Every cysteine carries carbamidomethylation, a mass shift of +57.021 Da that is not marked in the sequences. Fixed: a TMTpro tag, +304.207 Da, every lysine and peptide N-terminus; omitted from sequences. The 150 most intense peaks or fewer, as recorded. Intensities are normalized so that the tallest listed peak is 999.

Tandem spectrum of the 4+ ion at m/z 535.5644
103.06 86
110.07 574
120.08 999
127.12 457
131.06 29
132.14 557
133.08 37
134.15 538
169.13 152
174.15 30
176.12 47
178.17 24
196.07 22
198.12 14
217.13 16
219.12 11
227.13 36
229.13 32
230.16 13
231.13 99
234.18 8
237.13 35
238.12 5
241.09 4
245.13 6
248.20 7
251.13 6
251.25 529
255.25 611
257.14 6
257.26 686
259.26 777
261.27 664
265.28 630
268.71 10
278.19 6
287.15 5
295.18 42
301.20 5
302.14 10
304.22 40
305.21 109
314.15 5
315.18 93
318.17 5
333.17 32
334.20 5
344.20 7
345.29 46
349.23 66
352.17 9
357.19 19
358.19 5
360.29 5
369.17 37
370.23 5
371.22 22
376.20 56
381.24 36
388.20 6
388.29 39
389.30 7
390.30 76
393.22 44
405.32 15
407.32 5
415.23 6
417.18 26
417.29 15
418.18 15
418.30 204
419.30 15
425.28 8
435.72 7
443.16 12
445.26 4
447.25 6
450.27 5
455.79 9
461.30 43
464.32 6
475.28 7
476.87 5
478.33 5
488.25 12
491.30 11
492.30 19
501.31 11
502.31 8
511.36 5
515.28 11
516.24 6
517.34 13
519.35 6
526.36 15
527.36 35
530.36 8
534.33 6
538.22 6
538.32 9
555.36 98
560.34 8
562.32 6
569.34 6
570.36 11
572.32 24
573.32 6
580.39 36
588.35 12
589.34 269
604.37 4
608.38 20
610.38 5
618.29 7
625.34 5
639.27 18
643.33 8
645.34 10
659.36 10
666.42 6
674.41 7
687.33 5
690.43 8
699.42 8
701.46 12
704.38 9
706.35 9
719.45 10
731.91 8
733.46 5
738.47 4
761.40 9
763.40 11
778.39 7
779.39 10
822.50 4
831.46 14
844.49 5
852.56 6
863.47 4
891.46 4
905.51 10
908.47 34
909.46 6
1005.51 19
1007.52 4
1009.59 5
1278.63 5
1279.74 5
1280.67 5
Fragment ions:
* 393.22 = y3
* 492.30 = y4
* 589.34 = y5
* 295.18 = y5^2+
* 704.38 = y6
* 761.40 = y7
* 908.47 = y8
* 1005.51 = y9
* 418.30 = b1
* 555.36 = b2
* 278.19 = b2^2+
* 229.13 = y2-NH3
* 376.20 = y3-NH3
* 572.32 = y5-NH3
* 390.30 = a1
* 527.36 = a2
* 344.20 = int PVF
* 110.07 = imm. H
* 120.08 = imm. F
* 305.21 = whole tag
* 127.12 = reporter
* 132.14 = reporter
* 134.15 = reporter
* 419.30 = b1 13C
Proposed sequence: LHFKPFGDPVFAR 99%
PTMs: only the fixed ones
Calculated monoisotopic mass: 2138.2286 Da
Share of listed intensity explained: 42%
Backbone bonds with an ion: 9 of 12
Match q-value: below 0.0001
Observed mass: 2138.228 Da
Order taken from the database: F3-K4, F11-R13

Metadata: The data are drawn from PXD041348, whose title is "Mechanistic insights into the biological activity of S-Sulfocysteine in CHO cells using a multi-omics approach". Sample: Cricetulus griseus. Recorded for this sample: run type: fraction series; strain: CHO-K1 GS; material: cells; extract: tryptic peptides, high pH reversed-phase fraction; fraction: fraction 4. Proteolytic enzyme: trypsin. The instrument was timsTOF Pro.